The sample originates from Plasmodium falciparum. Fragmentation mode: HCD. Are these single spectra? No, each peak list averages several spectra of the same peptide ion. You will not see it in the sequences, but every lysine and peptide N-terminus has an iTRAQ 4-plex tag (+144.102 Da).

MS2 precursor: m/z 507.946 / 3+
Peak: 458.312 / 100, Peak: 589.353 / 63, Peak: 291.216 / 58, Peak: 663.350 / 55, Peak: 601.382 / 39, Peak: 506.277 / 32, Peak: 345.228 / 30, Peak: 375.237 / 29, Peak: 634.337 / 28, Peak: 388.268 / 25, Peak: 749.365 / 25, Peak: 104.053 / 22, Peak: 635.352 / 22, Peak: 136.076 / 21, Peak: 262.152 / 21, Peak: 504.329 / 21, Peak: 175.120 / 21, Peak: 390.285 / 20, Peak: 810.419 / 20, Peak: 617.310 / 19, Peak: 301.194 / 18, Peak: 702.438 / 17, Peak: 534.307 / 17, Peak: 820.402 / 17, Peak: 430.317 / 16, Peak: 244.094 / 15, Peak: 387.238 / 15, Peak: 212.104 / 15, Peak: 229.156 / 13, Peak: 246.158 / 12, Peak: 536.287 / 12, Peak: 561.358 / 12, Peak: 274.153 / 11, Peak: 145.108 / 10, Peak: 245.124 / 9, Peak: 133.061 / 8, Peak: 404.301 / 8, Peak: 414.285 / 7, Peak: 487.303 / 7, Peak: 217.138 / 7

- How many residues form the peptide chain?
  It has 12 residues.

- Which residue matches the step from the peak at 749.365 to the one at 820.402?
  Gap: 71.037 | Match: alanine (A) | Residue mass: 71.037

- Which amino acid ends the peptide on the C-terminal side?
  Arginine [R].

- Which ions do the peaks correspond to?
  y1 175.120
y2 262.152
y3 375.237
y4 506.277
y5 634.337
y6 749.365
y7 820.402
b1 246.158
b2 345.228
b3 458.312
b4 589.353
b5 702.438
y2-NH3 245.124
y5-NH3 617.310
a3 430.317
a4 561.358
internal DQ 244.094
imm. M 104.053
whole tag 145.108

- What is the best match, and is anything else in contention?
  TVLMLADQMISR (99%)

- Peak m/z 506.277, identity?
  That's y4 at m/z 506.277, in other words the last 4 residues (MISR), charge 1+.

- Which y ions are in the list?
  y1, y2, y3, y4, y5, y6 and y7.